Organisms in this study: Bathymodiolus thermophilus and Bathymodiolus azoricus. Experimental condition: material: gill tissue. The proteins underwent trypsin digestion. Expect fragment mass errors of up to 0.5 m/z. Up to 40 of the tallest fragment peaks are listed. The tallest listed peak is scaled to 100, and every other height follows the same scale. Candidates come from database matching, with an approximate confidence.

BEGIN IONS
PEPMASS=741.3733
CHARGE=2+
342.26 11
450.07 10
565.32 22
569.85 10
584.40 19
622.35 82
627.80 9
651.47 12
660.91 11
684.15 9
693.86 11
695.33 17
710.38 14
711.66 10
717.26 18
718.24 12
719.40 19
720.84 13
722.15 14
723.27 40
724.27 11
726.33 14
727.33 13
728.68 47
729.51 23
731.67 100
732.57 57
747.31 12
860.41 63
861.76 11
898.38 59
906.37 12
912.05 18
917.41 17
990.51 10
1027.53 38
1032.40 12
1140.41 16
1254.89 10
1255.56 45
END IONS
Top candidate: LIDIEYLGDDSTK
Estimated confidence: near certain, 99%
Also possible: none close
Mods: none | Molecular formula: C65H104N14O25 | Theoretical neutral mass: 1480.7297 Da | Intensity explained: 46% | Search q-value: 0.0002 | Residues the ladder does not order: D10-K13
Peak annotations:
- y4, 450.07
- y5 +D, 565.32
- y6 +G, 622.35
- y8 +YL, 898.38
- y9 +E, 1027.53
- y10 +I, 1140.41
- y11 +D, 1255.56
- b3 +LID, 342.26
- b5 +IE, 584.40
- b6 +Y, 747.31
- b7 +L, 860.41
- b8 +G, 917.41
- b9 +D, 1032.40
- y7-H2O, 717.26
- a6, 719.40